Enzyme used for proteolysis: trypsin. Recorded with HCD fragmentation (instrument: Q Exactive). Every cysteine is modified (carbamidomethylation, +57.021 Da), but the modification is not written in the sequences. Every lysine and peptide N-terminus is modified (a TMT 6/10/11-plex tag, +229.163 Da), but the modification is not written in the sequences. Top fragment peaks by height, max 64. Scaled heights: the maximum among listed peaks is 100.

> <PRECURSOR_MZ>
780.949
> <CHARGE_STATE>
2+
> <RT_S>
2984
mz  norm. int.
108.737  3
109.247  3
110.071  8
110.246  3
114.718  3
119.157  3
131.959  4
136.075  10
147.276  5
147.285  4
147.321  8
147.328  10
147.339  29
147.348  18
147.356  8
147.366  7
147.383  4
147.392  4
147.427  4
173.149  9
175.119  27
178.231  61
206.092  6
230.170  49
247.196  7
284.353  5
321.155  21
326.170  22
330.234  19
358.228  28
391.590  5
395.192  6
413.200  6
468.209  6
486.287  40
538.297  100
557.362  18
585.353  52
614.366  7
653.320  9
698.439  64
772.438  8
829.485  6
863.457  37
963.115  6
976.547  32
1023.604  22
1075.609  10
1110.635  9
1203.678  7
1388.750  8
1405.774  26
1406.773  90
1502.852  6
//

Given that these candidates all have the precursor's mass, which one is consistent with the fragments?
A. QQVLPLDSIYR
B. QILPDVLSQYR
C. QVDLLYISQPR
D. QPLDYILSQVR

A

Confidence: 99%
Annotated peaks: 136.08 = imm(Y); 175.12 = y1; 230.17 = intact tag; 321.16 = y2-NH3; 326.17 = PLD internal; 330.23 = a1; 358.23 = b1; 413.20 = PLDS internal; 486.29 = b2; 538.30 = y4; 557.36 = a3; 585.35 = b3; 653.32 = y5; 698.44 = b4; 772.44 = p-NH3++; 863.46 = y7; 976.55 = y8; 1023.60 = b7; 1075.61 = y9; 1110.64 = b8; 1203.68 = y10